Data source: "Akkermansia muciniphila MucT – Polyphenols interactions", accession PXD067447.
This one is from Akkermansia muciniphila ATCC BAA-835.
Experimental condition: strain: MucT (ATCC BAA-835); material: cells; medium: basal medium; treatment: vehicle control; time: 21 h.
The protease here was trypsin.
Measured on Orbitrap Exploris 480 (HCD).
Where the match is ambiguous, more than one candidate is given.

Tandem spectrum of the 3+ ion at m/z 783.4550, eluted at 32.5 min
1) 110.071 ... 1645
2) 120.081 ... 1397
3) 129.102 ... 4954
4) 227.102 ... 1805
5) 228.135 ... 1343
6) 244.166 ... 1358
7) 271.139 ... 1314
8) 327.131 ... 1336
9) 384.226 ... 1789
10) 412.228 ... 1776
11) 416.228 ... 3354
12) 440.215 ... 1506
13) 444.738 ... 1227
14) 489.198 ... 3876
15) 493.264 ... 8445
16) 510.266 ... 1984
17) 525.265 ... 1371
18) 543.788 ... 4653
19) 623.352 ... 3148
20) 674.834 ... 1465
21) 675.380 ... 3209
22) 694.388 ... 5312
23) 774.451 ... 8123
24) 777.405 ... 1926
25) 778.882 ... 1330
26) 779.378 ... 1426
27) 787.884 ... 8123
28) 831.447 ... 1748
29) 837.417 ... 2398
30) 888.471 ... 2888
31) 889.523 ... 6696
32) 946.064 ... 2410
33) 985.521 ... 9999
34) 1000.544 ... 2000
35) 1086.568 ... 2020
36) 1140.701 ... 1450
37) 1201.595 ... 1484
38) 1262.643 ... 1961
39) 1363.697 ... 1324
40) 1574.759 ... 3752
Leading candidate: EGTGILPGDAALIIDTKKPTLPK
Confidence in the match: tentative
Observed mass: 2347.343 Da
Marked peaks: y(1)-H2O at 129.102, y(2) at 244.166, b(4)-H2O at 327.131, b(5)-H2O at 440.215, y(17)^2 at 889.523, y(18)^2 at 946.064, y(10) at 1140.701
Another precursor seems to contribute: KYGVNIVPEFDTPGHALSFTR/3 at m/z 783.41, with y(4) at 510.266, y(5) at 623.352, b(6) at 675.380, y(6) at 694.388, b(7) at 774.451, y(7) at 831.447, y(8) at 888.471, y(9) at 985.521, b(9) at 1000.544, y(10) at 1086.568, y(11) at 1201.595, b(11) at 1262.643, b(12) at 1363.697, y(14) at 1574.759